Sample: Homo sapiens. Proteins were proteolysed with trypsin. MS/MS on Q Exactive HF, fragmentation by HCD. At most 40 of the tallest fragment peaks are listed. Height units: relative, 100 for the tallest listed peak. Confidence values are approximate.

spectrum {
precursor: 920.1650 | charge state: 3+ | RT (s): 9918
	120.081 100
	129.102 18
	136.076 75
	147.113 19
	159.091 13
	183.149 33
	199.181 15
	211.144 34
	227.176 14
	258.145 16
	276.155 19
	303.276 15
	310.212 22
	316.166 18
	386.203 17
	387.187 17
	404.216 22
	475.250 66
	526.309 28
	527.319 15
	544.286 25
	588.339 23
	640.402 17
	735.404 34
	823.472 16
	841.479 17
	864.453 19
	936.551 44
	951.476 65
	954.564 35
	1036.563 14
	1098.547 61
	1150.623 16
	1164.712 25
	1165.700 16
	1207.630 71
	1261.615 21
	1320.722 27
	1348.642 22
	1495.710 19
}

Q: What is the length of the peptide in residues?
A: The peptide is 26 residues long.

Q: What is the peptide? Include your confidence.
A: LLSGVGIGGSIPIVFSYFSEFLAQEK - 0.99

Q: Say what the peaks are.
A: immonium F at 120.081; y1-H2O at 129.102; immonium Y at 136.076; y1 at 147.113; internal IP-CO at 183.149; a2 at 199.181; internal IP at 211.144; b2 at 227.176; y2-H2O at 258.145; y2 at 276.155; internal PIV at 310.212; y3-H2O at 386.203; y3-NH3 at 387.187; y3 at 404.216; y4 at 475.250; b6 at 527.319; y5 at 588.339; b7 at 640.402; y6 at 735.404; b10-H2O at 823.472; b10 at 841.479; y7 at 864.453; b11-H2O at 936.551; y8 at 951.476; b11 at 954.564; y9 at 1098.547; y10 at 1261.615; y11 at 1348.642; y12 at 1495.710

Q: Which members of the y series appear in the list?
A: y1, y2, y3, y4, y5, y6, y7, y8, y9, y10, y11 and y12.

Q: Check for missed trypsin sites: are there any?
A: Missed sites: 0.

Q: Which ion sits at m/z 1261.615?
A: For m/z 1261.615, the assignment is y10: the last 10 residues (YFSEFLAQEK), charge 1+.

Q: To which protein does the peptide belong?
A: Synaptic vesicle glycoprotein 2A (SV2A, Q7L0J3), residues 263 to 288.